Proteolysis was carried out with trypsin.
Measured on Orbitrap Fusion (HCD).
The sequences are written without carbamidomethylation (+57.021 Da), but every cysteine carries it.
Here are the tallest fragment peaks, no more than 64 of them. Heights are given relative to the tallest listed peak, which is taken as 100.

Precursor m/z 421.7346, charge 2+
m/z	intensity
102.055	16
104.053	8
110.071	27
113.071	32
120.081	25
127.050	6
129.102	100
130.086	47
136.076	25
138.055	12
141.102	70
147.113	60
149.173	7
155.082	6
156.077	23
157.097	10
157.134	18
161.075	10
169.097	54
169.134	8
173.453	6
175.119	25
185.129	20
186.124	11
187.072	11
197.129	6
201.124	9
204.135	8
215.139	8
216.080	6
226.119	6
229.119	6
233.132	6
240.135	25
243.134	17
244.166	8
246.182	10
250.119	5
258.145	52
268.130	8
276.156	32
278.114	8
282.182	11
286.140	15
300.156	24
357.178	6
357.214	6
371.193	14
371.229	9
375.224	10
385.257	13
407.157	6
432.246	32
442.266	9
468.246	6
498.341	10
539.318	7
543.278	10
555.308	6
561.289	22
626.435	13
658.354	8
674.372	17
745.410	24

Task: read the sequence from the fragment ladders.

The precursor sits at m/z 421.7346 with charge 2+, so the neutral mass is 841.455 Da.

y series, read from the C-terminus, starting from water plus a proton (19.018):
y1 147.113: +128.095 = K
y2 276.156: +129.043 = E
y3 375.224: +99.068 = V
y4 432.246: +57.022 = G
y5 561.289: +129.043 = E
y6 674.372: +113.083 = L/I
y7 745.410: +71.038 = A
From the last y ion to the whole peptide (MH+): 97.05 = P

The b series is read from the N-terminus and starts from a proton (1.007):
b2 169.097: +168.090 = perhaps A + P (order unknown)
b3 282.182: +113.085 = L/I
b? 468.246: +186.064 = perhaps W, or A + D, or E + G (order unknown)
Final b -> MH+ less water: 356.21 = a gap of unknown composition

Peptide matched to the spectrum: PALEGVEK, computed mass 841.455 Da. Caveat: nothing in these steps tells L from I.

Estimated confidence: 0.99
Assigned peaks:
| m/z | ion |
|---|---|
| 102.055 | imm E |
| 129.102 | y1-H2O |
| 130.086 | y1-NH3 |
| 141.102 | a2 |
| 147.113 | y1 |
| 169.097 | b2 |
| 258.145 | y2-H2O |
| 268.130 | int EGV-H2O |
| 276.156 | y2 |
| 282.182 | b3 |
| 286.140 | int EGV |
| 300.156 | int LEG |
| 357.214 | y3-H2O |
| 371.193 | int ALEG |
| 375.224 | y3 |
| 432.246 | y4 |
| 468.246 | b5 |
| 543.278 | y5-H2O |
| 561.289 | y5 |
| 674.372 | y6 |
| 745.410 | y7 |